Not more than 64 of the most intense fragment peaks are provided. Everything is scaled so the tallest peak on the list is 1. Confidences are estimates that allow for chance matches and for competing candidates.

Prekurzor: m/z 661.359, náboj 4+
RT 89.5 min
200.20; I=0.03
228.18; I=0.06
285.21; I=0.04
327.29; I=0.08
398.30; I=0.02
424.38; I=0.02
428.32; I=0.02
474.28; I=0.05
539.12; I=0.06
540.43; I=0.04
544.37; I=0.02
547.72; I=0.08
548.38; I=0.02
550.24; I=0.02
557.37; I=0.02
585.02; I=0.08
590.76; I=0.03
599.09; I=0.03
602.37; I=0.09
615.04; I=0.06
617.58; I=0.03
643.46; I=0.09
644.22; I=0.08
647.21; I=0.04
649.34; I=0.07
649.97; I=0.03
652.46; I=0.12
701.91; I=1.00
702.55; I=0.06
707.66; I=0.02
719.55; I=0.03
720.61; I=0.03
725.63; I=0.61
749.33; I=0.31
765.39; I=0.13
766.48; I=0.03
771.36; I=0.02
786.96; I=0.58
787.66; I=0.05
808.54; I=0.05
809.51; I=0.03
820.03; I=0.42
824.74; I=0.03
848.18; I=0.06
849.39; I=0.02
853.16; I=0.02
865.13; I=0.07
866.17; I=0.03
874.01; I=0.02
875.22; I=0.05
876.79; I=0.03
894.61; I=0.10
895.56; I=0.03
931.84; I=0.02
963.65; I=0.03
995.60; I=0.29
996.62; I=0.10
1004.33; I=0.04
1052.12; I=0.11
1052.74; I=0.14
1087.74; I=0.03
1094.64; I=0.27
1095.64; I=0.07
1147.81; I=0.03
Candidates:
- [Carbamidomethyl]-KVRDPLEVTVVGQNIIVADDNYK (confidence 80%)
Neutral mass: 2641.407 Da
Annotated peaks:
| m/z | ion |
|---|---|
| 285.21 | b(2) |
| 327.29 | b(5)++ |
| 749.33 | b(6)-NH3 |
| 765.39 | y(14)-H2O++ |
| 786.96 | y(21)+++ |
| 820.03 | y(22)+++ |
| 1052.74 | b(19)++ |

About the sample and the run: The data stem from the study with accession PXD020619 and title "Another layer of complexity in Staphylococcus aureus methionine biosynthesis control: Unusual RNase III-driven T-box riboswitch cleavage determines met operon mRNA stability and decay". The sample comes from Staphylococcus aureus subsp. aureus str. Newman. Proteolysis: trypsin. Fragmentation was carried out by CID. Fragment masses are of low resolution, good to about 0.5 m/z.